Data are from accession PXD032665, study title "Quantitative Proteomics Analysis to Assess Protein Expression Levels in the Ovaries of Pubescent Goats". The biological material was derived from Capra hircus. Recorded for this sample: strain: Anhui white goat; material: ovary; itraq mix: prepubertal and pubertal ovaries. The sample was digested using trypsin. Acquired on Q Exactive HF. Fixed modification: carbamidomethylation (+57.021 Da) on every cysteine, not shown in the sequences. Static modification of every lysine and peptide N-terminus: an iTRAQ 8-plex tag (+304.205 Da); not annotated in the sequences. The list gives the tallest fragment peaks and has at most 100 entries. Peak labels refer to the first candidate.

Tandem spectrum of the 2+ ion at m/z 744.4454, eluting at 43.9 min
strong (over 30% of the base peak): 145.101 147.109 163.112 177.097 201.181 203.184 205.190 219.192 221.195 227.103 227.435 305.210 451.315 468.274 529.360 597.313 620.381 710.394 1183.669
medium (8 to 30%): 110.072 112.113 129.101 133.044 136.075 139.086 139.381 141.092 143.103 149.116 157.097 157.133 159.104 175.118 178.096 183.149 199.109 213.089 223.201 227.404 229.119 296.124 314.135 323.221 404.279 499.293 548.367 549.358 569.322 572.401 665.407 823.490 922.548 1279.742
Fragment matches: 136.075 (Imm-Y) | 305.210 (whole tag) | 451.315 (y1) | 468.274 (b1) | 569.322 (a2) | 597.313 (b2) | 665.407 (y3) | 710.394 (b3) | 823.490 (b4) | 922.548 (b5)
Proposed sequence: YELIVDK
Match probability: 95%
Modified residues: only the fixed ones; Error: -6.3 ppm; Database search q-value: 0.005; Protein's organism: Capra hircus; Precursor neutral mass: 1486.876 Da